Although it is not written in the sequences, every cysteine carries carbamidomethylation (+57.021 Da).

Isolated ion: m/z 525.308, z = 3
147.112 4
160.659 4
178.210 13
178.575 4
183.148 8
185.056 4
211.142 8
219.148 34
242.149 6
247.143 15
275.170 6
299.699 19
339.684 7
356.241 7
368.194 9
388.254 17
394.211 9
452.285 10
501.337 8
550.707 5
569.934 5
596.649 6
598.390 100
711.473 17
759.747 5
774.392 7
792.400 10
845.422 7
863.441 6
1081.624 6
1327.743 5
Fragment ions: y1+ = 147.112; y2+ = 275.170; y3+ = 388.254; y4+ = 501.337; y5+ = 598.390; y5++ = 299.699; y6+ = 711.473; y6++ = 356.241; y12+ = 1081.624; b2+ = 247.143; b3+ = 394.211; b9+ = 792.400; b10+ = 863.441; b9-H2O+ = 774.392; b10-H2O+ = 845.422; a2+ = 219.148; int. LP-CO = 183.148; int. LP = 211.142; int. LQ = 242.149; int. PLLQ = 452.285
Candidates, best first:
1. FVFVGAGGGALPLLQK: 99%
Mods: none | Formula: C76H120N18O18 | Matched intensity: 82% | Bonds covered: 10 of 15 | Protein: Probable malate:quinone oxidoreductase (mqo, A0QVL2) | Protein positions: 242-257 | Precursor neutral mass: 1572.902 Da | Order taken from the database: F1-V2, G5-G9

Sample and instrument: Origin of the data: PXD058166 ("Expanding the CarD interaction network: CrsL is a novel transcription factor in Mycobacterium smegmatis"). The sample was obtained from Mycolicibacterium smegmatis. The sample: material: cells; genotype: ApeB-FLAG; treatment: anhydrotetracycline induction; dose: 10 ng/mL anhydrotetracycline; time: stationary phase (24 h); medium: Middlebrook 7H9 with 0.2% glycerol and 0.05% Tween 80; extract: anti-FLAG immunoprecipitation eluate. The protease here was trypsin. MS instrument: Orbitrap Fusion Lumos | fragmentation: HCD.